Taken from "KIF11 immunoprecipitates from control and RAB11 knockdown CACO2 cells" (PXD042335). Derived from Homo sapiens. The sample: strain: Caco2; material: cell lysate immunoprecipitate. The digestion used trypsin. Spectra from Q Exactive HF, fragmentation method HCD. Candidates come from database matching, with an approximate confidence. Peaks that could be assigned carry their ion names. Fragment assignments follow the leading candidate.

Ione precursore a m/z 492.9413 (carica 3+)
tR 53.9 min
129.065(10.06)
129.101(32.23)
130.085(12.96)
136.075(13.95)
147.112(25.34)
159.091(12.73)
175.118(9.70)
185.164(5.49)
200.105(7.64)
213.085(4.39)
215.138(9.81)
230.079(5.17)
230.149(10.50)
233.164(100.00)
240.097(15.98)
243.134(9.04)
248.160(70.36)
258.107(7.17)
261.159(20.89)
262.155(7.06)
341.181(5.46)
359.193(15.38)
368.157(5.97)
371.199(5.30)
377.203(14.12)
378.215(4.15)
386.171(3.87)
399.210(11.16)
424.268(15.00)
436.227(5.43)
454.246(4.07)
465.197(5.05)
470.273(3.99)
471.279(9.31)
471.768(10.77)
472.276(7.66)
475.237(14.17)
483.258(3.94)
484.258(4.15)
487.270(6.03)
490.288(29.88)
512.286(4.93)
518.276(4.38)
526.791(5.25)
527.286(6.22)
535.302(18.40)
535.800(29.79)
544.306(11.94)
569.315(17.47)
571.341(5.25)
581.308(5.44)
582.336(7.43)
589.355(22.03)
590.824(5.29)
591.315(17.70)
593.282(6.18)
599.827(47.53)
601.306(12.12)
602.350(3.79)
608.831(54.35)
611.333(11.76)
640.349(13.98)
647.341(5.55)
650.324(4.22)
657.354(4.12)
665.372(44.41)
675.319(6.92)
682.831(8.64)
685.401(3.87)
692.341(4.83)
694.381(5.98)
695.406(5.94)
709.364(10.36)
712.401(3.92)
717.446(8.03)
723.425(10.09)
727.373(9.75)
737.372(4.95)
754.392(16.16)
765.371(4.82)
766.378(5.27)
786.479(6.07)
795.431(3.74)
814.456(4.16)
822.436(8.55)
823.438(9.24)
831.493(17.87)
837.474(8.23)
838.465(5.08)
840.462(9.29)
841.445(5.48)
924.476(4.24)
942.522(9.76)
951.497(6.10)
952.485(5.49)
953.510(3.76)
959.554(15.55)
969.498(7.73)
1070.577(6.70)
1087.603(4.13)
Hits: no peptide assigned